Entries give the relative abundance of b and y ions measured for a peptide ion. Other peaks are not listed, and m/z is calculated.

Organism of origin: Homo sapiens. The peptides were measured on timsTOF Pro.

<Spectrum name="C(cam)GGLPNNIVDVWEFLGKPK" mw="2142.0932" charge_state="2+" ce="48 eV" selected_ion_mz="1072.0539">
<mz>275.081 429.282 542.366 826.388 925.456 1103.625 1317.720</mz>
<intensity>100 37 69 29 38 29 34</intensity>
<ion>"b(3)" "y(4)" "y(5)" "b(8)" "b(9)" "y(9)" "y(11)"</ion>
</Spectrum>

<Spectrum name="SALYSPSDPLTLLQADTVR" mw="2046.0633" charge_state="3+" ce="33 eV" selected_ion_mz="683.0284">
<mz>435.224 522.256 561.299 689.358 802.442 806.931 821.368</mz>
<intensity>79 77 100 73 96 12 55</intensity>
<ion>"b(4)" "b(5)" "y(5)" "y(6)" "y(7)" "y(15)++" "b(8)"</ion>
</Spectrum>

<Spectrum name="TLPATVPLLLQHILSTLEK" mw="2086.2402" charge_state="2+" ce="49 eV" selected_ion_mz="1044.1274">
<mz>490.287 577.319 583.345 690.403 803.487 940.546 1181.689 1294.773 1504.910 1603.978</mz>
<intensity>62 55 94 37 73 70 24 75 100 59</intensity>
<ion>"y(4)" "y(5)" "b(6)" "y(6)" "y(7)" "y(8)" "y(10)" "y(11)" "y(13)" "y(14)"</ion>
</Spectrum>

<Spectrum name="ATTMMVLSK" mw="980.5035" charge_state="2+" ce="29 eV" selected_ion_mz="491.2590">
<mz>347.229 446.297 577.338 635.289 708.378 809.426 835.405 910.474</mz>
<intensity>48 33 100 37 53 51 31 56</intensity>
<ion>"y(3)" "y(4)" "y(5)" "b(6)" "y(6)" "y(7)" "b(8)" "y(8)"</ion>
</Spectrum>

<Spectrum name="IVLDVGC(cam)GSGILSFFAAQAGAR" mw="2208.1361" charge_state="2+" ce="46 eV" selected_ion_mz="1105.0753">
<mz>303.178 374.215 441.271 540.339 573.310 597.361 644.347 757.391 791.416 814.413 938.484 958.466 1025.516 1071.550 1138.600 1184.634 1251.684 1452.759</mz>
<intensity>100 74 7 34 25 41 70 60 48 34 23 31 68 41 37 13 39 35</intensity>
<ion>"y(3)" "y(4)" "b(4)" "b(5)" "y(6)" "b(6)" "y(7)" "b(7)" "y(8)" "b(8)" "y(9)" "b(10)" "y(10)" "b(11)" "y(11)" "b(12)" "y(12)" "y(15)"</ion>
</Spectrum>

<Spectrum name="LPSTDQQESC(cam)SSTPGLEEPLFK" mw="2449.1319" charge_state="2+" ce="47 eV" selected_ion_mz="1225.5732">
<mz>504.318 514.251 633.361 642.309 762.403 899.411 1029.562 1130.609</mz>
<intensity>63 62 41 66 76 74 40 100</intensity>
<ion>"y(4)" "b(5)" "y(5)" "b(6)" "y(6)" "b(8)" "y(9)" "y(10)"</ion>
</Spectrum>

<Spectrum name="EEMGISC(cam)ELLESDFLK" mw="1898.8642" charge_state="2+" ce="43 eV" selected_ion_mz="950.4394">
<mz>407.265 522.292 609.324 647.271 738.367 851.451 936.344 964.535 1049.428 1253.608 1340.640</mz>
<intensity>81 52 25 23 9 100 84 33 65 58 48</intensity>
<ion>"y(3)" "y(4)" "y(5)" "b(6)" "y(6)" "y(7)" "b(8)" "y(8)" "b(9)" "y(10)" "y(11)"</ion>
</Spectrum>

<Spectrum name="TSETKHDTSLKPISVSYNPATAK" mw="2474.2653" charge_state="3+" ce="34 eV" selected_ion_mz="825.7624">
<mz>487.287 547.272 614.812 624.335 663.338 812.931 851.426 900.406 937.978 950.494 965.007 995.000 1037.526 1228.617</mz>
<intensity>82 78 100 95 64 66 47 33 33 67 100 85 26 43</intensity>
<ion>"y(5)" "b(5)" "b(11)++" "y(12)++" "b(12)++" "b(15)++" "y(8)" "b(8)" "b(17)++" "y(9)" "y(18)++" "b(18)++" "y(10)" "b(11)"</ion>
</Spectrum>

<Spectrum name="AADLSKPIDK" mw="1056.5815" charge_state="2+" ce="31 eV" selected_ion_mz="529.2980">
<mz>258.108 262.140 472.277 586.320 600.372 683.372 687.404 796.456 800.488 911.483 915.515 986.552</mz>
<intensity>70 76 100 16 63 46 84 40 32 44 58 56</intensity>
<ion>"b(3)" "y(2)" "y(4)" "b(6)" "y(5)" "b(7)" "y(6)" "b(8)" "y(7)" "b(9)" "y(8)" "y(9)"</ion>
</Spectrum>

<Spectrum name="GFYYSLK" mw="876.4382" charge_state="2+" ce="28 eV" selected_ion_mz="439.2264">
<mz>205.097 260.197 347.229 368.160 510.292 673.356</mz>
<intensity>35 15 37 19 100 86</intensity>
<ion>"b(2)" "y(2)" "y(3)" "b(3)" "y(4)" "y(5)"</ion>
</Spectrum>

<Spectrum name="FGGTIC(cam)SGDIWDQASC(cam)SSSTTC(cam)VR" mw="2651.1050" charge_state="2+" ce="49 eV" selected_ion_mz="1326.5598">
<mz>434.218 535.266 636.313 723.345 780.334 895.361 1144.472 1215.509</mz>
<intensity>83 84 44 73 63 59 43 100</intensity>
<ion>"y(3)" "y(4)" "y(5)" "y(6)" "b(8)" "b(9)" "y(10)" "y(11)"</ion>
</Spectrum>

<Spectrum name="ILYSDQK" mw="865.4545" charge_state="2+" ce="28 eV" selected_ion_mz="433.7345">
<mz>275.171 390.198 477.230 640.294 753.378</mz>
<intensity>61 65 100 38 73</intensity>
<ion>"y(2)" "y(3)" "y(4)" "y(5)" "y(6)"</ion>
</Spectrum>

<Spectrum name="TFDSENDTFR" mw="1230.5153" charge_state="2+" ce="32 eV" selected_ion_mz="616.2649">
<mz>423.235 538.262 652.305 781.348 868.380 983.406</mz>
<intensity>37 42 86 62 65 100</intensity>
<ion>"y(3)" "y(4)" "y(5)" "y(6)" "y(7)" "y(8)"</ion>
</Spectrum>

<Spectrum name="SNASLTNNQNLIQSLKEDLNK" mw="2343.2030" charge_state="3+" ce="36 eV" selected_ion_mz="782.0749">
<mz>202.082 273.119 473.235 473.764 489.267 574.283 594.335 618.309 688.326 707.899 746.404 771.928 828.949 859.488 885.971 928.479 936.495 946.520 993.037 1036.553 1072.071 1074.579 1129.093 1187.663 1300.747 1656.891</mz>
<intensity>32 37 30 66 44 56 50 49 31 42 14 52 88 57 100 45 37 75 100 42 49 25 43 17 15 35</intensity>
<ion>"b(2)" "b(3)" "b(5)" "y(8)++" "y(4)" "b(6)" "y(10)++" "y(5)" "b(7)" "y(12)++" "y(6)" "y(13)++" "y(14)++" "y(7)" "y(15)++" "b(17)++" "y(16)++" "y(8)" "y(17)++" "y(18)++" "y(19)++" "y(9)" "y(20)++" "y(10)" "y(11)" "y(14)"</ion>
</Spectrum>